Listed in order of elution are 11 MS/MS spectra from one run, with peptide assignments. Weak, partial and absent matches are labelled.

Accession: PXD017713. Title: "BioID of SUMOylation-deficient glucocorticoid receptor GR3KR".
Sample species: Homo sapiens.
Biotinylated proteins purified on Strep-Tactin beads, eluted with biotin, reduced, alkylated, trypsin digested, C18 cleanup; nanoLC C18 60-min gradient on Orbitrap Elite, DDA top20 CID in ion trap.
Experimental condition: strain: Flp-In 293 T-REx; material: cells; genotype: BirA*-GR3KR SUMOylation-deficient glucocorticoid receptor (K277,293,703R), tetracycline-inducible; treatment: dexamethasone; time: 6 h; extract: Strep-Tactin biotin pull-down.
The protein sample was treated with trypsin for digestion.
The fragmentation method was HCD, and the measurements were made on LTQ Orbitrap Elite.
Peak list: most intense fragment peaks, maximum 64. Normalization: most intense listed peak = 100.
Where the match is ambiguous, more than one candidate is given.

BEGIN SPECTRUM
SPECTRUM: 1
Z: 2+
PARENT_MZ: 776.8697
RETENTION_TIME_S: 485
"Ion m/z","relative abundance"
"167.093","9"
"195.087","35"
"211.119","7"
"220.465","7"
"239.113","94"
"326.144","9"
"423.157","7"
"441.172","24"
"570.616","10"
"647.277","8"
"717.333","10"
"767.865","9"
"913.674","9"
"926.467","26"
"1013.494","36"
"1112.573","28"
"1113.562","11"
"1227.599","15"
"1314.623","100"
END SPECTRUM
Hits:
- THSDVSSEQQH[+57.0215]LK (prob. 65%)
- THSDVSSE[+57.0215]QQHLK (prob. 5%)
Peak identities under the best match:
- a2, 211.119
- b2, 239.113
- b3, 326.144
- b4-H2O, 423.157
- b4, 441.172
- b11++, 647.277
- y12-H2O++, 717.333
- precursor-H2O++, 767.865
- y7, 926.467
- y8, 1013.494
- y9, 1112.573
- y10, 1227.599
- y11, 1314.623

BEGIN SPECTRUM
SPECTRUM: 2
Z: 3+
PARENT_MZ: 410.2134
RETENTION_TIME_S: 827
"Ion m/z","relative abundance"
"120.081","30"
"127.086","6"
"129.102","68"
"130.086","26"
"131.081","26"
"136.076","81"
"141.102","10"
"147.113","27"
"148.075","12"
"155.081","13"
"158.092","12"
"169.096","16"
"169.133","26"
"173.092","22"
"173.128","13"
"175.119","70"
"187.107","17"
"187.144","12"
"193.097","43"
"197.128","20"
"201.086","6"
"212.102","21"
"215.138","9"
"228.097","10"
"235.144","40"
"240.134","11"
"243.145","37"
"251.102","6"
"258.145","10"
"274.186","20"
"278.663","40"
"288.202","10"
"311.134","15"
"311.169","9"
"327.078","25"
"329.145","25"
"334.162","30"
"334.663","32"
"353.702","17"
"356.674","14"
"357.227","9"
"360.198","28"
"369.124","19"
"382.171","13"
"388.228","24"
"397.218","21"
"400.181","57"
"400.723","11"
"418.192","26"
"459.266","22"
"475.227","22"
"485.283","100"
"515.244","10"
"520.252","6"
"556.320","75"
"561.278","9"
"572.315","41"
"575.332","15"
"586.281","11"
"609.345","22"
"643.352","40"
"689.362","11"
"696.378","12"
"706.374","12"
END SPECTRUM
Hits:
- [+57.0215]-TSTAPAASPNVR (prob. 75%)
Peak identities:
- a1, 131.081
- y1-NH3, 158.092
- y1, 175.119
- b2-H2O, 228.097
- int APA, 240.134
- y4++, 243.145
- y2, 274.186
- int PNV, 311.169
- b3-H2O, 329.145
- y3, 388.228
- y8-H2O++, 397.218
- b4-H2O, 400.181
- b4, 418.192
- y4, 485.283
- b5, 515.244
- y5, 572.315
- b6, 586.281
- y6, 643.352
- y7-H2O, 696.378

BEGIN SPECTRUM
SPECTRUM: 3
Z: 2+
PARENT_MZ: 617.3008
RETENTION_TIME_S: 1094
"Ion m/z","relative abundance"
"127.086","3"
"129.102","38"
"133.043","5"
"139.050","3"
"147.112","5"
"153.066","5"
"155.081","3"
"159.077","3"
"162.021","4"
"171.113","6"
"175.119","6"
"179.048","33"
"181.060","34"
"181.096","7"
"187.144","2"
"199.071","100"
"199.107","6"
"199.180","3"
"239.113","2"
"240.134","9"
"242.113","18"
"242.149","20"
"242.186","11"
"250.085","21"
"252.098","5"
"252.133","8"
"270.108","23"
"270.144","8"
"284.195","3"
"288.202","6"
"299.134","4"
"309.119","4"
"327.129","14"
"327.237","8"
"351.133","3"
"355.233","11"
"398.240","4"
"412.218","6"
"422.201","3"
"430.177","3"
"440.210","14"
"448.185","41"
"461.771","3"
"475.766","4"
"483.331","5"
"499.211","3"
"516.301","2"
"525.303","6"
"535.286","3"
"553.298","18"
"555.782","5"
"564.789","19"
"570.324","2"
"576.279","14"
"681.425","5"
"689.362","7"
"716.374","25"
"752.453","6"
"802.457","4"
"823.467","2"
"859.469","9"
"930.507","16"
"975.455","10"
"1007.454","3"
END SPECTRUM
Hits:
- EKGSDPAMELR with an M+1 precursor (prob. 65%)
Peak identities:
- y1, 175.119
- b2-H2O, 240.134
- y2, 288.202
- b6-NH3++, 299.134
- b5-H2O, 499.211
- y6, 716.374
- y9, 975.455

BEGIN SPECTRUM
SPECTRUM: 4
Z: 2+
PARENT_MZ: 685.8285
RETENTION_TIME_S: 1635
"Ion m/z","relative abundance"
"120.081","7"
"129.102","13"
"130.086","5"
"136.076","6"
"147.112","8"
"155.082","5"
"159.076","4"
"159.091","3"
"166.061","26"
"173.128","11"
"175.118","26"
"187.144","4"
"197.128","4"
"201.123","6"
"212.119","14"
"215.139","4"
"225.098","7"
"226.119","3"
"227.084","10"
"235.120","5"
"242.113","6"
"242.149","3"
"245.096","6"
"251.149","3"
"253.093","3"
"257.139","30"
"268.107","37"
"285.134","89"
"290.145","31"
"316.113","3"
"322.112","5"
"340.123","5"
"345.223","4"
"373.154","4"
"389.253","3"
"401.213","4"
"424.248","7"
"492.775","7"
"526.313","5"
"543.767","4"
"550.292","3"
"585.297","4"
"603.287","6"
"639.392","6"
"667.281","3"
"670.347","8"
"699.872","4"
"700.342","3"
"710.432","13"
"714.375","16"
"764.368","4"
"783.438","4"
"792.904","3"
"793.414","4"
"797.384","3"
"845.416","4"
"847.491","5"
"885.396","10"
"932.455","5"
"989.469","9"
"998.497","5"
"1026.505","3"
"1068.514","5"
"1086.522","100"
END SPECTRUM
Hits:
- FHPGSMPVIDDR (prob. 99%)
PTMs: none; Residues the ladder does not order: F1-H2, P7-D10
Peak identities:
- F immonium, 120.081
- int PG, 155.082
- y1, 175.118
- int PV, 197.128
- int HP, 235.120
- int PGS, 242.113
- a2, 257.139
- b2, 285.134
- y2, 290.145
- int PGSM, 373.154
- y10++, 543.767
- y11-H2O++, 603.287
- y6, 714.375
- y7, 845.416
- y8, 932.455
- y9, 989.469
- y10-H2O, 1068.514
- y10, 1086.522

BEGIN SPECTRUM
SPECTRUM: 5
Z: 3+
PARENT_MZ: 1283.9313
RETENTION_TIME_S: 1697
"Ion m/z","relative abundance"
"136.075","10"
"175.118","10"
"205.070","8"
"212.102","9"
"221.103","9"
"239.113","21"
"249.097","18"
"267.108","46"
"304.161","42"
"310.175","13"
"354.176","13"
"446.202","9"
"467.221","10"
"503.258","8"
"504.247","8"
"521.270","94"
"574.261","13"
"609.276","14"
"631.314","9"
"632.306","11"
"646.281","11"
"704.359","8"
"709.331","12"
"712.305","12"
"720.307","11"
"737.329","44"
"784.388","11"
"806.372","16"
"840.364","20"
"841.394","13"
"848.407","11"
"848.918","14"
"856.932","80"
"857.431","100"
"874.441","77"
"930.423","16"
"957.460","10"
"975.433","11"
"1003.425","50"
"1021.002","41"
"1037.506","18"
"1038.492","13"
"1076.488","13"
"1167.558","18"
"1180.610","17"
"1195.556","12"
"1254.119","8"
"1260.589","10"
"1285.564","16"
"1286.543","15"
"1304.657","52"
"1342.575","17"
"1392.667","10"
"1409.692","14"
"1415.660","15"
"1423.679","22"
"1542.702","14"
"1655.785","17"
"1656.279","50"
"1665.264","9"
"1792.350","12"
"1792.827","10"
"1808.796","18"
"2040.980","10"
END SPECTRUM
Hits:
- HEPYGQQYPGQGPPSGQPPYGGHQPGLYPQQPNYK with an M+1 precursor (prob. 90%)
PTMs: none; Residues the ladder does not order: H1-E2, P3-Q6, P9-Q11, P14-Q17, P18-Q24, P25-L27, P29-Q31, P32-N33, Y34-K35
Peak identities:
- Y immonium, 136.075
- int PN, 212.102
- a2, 239.113
- b2-H2O, 249.097
- b2, 267.108
- y2, 310.175
- int PQQ, 354.176
- int PYGQ, 446.202
- int PPSGQ, 467.221
- y4-H2O, 503.258
- y4-NH3, 504.247
- y4, 521.270
- int PYGQQ, 574.261
- int PPYGGH, 609.276
- y5-NH3, 632.306
- b6, 712.305
- b13++, 720.307
- int PYGQQY, 737.329
- b7, 840.364
- y7, 874.441
- a8, 975.433
- b8, 1003.425
- y18++, 1021.002
- y8, 1037.506
- y23++, 1254.119
- b11, 1285.564
- y11, 1304.657
- b12, 1342.575
- y27++, 1423.679
- b17, 1808.796
- y18, 2040.980

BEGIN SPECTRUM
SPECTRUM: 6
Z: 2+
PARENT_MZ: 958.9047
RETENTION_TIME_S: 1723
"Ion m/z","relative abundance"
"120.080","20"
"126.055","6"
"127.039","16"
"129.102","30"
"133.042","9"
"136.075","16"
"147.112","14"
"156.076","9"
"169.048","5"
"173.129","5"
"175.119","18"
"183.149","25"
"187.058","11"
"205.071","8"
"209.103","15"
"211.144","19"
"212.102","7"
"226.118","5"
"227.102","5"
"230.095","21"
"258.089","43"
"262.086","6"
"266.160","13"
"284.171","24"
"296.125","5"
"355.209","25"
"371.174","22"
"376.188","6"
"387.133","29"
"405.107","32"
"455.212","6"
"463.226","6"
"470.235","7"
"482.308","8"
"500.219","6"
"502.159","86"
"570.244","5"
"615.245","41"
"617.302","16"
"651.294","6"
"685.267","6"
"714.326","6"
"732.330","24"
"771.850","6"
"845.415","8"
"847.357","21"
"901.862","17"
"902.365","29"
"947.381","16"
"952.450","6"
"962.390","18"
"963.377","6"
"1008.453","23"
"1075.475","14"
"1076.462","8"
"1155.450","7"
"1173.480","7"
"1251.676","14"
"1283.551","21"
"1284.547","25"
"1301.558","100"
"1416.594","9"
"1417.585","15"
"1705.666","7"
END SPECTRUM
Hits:
- LPC[+57.0215]EDPELDDDFDAHK with an M+1 precursor (prob. 99%)
PTMs: carbamidomethylation on C3; Residues the ladder does not order: P6-E7
Peak identities:
- F immonium, 120.080
- y1-H2O, 129.102
- C(cam) immonium, 133.042
- y1, 147.112
- a2, 183.149
- int AH, 209.103
- b2, 211.144
- int PE, 227.102
- int PC[+57.0215]-CO, 230.095
- int PC[+57.0215], 258.089
- y2-H2O, 266.160
- y2, 284.171
- y3, 355.209
- b3, 371.174
- int PC[+57.0215]E, 387.133
- int C[+57.0215]ED, 405.107
- int DPEL, 455.212
- y4, 470.235
- b4, 500.219
- int PC[+57.0215]ED, 502.159
- int PELDD, 570.244
- b5, 615.245
- y5, 617.302
- int PELDDD, 685.267
- y6-H2O, 714.326
- y6, 732.330
- y7, 847.357
- y15++, 901.862
- y15++ isotope, 902.365
- y8, 962.390
- y9, 1075.475
- y11-H2O, 1283.551
- y11-NH3, 1284.547
- y11, 1301.558
- y12, 1416.594
- y14, 1705.666

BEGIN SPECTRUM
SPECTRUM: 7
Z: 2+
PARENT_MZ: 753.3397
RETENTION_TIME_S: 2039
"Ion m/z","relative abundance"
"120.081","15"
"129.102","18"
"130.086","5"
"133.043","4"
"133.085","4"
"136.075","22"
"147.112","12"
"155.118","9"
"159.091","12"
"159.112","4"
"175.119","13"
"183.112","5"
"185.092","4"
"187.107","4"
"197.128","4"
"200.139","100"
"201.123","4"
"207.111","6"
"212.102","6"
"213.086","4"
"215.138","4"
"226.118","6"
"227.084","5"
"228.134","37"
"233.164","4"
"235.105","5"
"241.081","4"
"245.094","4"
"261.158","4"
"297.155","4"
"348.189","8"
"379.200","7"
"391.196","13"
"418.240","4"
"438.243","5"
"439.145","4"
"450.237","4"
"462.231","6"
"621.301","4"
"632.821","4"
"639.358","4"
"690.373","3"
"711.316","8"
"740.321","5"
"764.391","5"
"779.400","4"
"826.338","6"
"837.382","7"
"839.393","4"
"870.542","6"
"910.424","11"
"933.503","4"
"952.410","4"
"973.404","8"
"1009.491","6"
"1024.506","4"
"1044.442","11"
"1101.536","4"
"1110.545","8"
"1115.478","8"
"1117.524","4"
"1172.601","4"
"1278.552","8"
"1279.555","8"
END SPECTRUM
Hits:
- [+57.0215]-GLYAAFDC[+57.0215]TATMK (prob. 70%)
Peak identities:
- F immonium, 120.081
- y1-H2O, 129.102
- y1-NH3, 130.086
- C(cam) immonium, 133.043
- Y immonium, 136.075
- y1, 147.112
- a2, 200.139
- int YA-CO, 207.111
- b2, 228.134
- int YA, 235.105
- int LYA, 348.189
- y3, 379.200
- b3, 391.196
- y4, 450.237
- b4, 462.231
- y6, 711.316
- y7, 826.338
- y8, 973.404
- y9, 1044.442
- y10, 1115.478
- y11, 1278.552
- y11 isotope, 1279.555

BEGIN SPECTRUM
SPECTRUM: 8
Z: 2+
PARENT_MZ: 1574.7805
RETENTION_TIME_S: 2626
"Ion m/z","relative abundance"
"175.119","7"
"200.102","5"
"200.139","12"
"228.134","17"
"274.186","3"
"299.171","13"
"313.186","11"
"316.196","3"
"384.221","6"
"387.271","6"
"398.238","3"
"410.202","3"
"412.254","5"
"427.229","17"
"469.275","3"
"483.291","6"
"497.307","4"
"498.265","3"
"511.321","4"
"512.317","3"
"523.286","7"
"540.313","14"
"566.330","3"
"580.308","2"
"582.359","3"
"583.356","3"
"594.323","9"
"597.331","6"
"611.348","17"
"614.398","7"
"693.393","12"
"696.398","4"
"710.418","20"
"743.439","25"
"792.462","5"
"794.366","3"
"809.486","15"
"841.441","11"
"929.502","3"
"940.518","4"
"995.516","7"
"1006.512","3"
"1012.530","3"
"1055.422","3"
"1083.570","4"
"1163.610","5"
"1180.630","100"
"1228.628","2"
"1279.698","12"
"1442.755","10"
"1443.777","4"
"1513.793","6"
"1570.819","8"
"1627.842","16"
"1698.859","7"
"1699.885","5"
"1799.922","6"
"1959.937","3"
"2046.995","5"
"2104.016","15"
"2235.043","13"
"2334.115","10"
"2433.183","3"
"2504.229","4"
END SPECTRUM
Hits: no confident match

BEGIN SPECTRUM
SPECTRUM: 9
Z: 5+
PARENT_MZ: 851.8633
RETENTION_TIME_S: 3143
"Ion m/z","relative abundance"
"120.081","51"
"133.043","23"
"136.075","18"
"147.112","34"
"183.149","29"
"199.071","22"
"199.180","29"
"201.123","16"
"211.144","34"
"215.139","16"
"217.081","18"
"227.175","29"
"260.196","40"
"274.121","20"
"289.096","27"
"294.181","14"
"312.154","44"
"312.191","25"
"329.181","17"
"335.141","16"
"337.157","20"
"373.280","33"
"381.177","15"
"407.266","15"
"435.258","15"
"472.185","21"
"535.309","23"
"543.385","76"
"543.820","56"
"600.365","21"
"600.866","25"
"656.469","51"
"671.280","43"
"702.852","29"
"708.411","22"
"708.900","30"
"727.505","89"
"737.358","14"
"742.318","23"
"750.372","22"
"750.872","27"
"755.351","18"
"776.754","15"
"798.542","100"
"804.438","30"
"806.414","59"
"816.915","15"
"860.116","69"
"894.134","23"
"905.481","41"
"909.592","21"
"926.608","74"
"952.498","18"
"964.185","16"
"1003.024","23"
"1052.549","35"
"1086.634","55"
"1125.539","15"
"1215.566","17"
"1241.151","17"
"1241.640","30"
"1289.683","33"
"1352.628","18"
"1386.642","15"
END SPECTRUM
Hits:
- ILTVTPSNQLQGLPLTPPVVVTHGVQIVHSSGELFQEYR with an M+1 precursor (prob. 50%)
Peak identities:
- F immonium, 120.081
- Y immonium, 136.075
- a2, 199.180
- b2, 227.175
- y23+++, 860.116
- y10, 1215.566
- y22++, 1241.151
- y23++, 1289.683
- y11, 1352.628

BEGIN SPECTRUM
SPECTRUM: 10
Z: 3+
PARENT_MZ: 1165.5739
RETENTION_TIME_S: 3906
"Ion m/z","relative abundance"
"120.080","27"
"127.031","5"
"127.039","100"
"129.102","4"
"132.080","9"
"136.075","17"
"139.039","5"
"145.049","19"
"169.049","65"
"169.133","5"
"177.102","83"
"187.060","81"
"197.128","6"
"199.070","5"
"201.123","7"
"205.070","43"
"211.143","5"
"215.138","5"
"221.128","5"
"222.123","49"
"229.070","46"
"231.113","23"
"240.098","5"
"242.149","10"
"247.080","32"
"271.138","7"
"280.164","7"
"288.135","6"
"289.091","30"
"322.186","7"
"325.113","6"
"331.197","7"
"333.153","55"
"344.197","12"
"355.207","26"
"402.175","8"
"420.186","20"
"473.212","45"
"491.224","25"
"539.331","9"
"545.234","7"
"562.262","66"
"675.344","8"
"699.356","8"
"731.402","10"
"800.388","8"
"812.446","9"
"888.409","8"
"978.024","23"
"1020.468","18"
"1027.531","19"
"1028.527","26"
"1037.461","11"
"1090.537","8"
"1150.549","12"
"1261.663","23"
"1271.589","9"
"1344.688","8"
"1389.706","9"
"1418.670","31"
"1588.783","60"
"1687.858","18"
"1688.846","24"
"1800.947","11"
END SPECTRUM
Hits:
- [+57.0215]-FQSAAIGALQEASEAYLVGLFEDTNLC[+57.0215]AIHAK (prob. 40%)
Peak identities:
- F immonium, 120.080
- y1-H2O, 129.102
- Y immonium, 136.075
- a1, 177.102
- y2-NH3, 201.123
- int LQ, 242.149
- int AIH, 322.186
- b2, 333.153
- y3, 355.207
- b3-H2O, 402.175
- b3, 420.186
- b4-H2O, 473.212
- b4, 491.224
- y5, 539.331
- b5-NH3, 545.234
- b5, 562.262
- b6, 675.344
- y6, 699.356
- y7, 812.446
- y9, 1027.531
- y11, 1271.589
- y12, 1418.670
- y14, 1588.783
- y15, 1687.858
- y16, 1800.947

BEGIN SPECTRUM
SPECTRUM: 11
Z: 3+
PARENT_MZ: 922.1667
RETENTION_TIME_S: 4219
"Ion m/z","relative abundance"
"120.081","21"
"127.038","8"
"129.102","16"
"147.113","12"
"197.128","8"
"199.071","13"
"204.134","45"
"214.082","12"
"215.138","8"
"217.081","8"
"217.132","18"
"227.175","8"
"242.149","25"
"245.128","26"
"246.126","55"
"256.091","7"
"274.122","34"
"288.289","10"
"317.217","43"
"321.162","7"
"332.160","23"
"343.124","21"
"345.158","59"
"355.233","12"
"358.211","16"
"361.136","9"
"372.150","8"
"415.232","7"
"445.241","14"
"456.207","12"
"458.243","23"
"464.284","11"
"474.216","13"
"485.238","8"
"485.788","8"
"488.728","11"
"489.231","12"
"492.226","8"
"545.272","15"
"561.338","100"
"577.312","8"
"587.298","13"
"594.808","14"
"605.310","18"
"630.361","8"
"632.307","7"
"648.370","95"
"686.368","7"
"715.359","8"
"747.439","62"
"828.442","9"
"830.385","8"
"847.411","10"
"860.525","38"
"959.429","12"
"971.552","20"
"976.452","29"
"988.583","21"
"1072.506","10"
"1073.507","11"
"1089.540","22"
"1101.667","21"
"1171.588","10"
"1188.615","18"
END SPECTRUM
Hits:
- C[+57.0215]IALFNQELVSGSELLQLVSPFLGK with an M+2 precursor (prob. 99%)
PTMs: carbamidomethylation on C1; Residues the ladder does not order: C1-I2, N6-Q7, S11-L15
Peak identities:
- F immonium, 120.081
- y1-H2O, 129.102
- y1, 147.113
- int SE-H2O, 199.071
- y2, 204.134
- int SE, 217.081
- int PF-CO, 217.132
- int LL, 227.175
- int LQ, 242.149
- int PF, 245.128
- a2, 246.126
- b2, 274.122
- y3, 317.217
- int SPF, 332.160
- b3, 345.158
- int LLQ, 355.233
- int PFL, 358.211
- int SGSE, 361.136
- int NQE, 372.150
- int PFLG, 415.232
- int SPFL, 445.241
- b4, 458.243
- y4, 464.284
- int NQEL, 485.238
- y9-H2O++, 485.788
- y5, 561.338
- a5, 577.312
- b5-H2O, 587.298
- b5, 605.310
- y6-H2O, 630.361
- y6, 648.370
- y7, 747.439
- b7-NH3, 830.385
- b7, 847.411
- y8, 860.525
- b8-NH3, 959.429
- y9-NH3, 971.552
- b8, 976.452
- y9, 988.583
- b9-NH3, 1072.506
- b9-NH3 isotope, 1073.507
- b9, 1089.540
- y10, 1101.667
- b10-NH3, 1171.588
- b10, 1188.615